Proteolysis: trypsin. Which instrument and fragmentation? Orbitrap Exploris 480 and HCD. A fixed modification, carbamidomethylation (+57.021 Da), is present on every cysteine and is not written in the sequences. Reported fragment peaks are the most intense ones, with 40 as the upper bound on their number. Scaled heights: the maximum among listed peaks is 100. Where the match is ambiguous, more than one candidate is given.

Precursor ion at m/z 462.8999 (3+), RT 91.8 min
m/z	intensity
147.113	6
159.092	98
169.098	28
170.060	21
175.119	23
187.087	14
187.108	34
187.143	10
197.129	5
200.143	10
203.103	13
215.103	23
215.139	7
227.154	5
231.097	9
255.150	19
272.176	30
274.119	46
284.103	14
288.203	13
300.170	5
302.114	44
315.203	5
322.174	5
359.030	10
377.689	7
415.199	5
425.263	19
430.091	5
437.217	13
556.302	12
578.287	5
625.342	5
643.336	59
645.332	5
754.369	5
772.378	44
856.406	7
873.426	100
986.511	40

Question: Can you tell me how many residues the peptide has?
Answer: A total of 11 residues.

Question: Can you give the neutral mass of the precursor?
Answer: 1385.678 Da, which is the difference m/z − 1.00728 multiplied by 3.

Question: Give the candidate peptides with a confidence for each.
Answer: VDWLTESMHLR
Chance of being right: 99%

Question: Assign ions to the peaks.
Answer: 159.092 W immonium | 175.119 y1+ | 187.108 a2+ | 187.143 internal-LT-CO | 197.129 internal-LT-H2O | 203.103 internal-TE-CO | 215.103 b2+ | 215.139 internal-LT | 231.097 internal-TE | 272.176 internal-WL-CO | 274.119 internal-DW-CO | 288.203 y2+ | 300.170 internal-WL | 302.114 internal-DW | 322.174 y5++ | 377.689 y6-H2O++ | 415.199 internal-DWL | 425.263 y3+ | 437.217 y7++ | 556.302 y4+ | 578.287 y9-NH3++ | 643.336 y5+ | 754.369 y6-H2O+ | 772.378 y6+ | 856.406 y7-NH3+ | 873.426 y7+ | 986.511 y8+

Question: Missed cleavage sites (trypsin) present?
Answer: Missed cleavages: none.

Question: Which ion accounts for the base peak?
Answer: m/z 873.426 is due to y7+, that is, the last 7 residues (TESMHLR), charge 1+.

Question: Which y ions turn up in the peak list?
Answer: y1, y2, y3, y4, y5, y6, y7 and y8.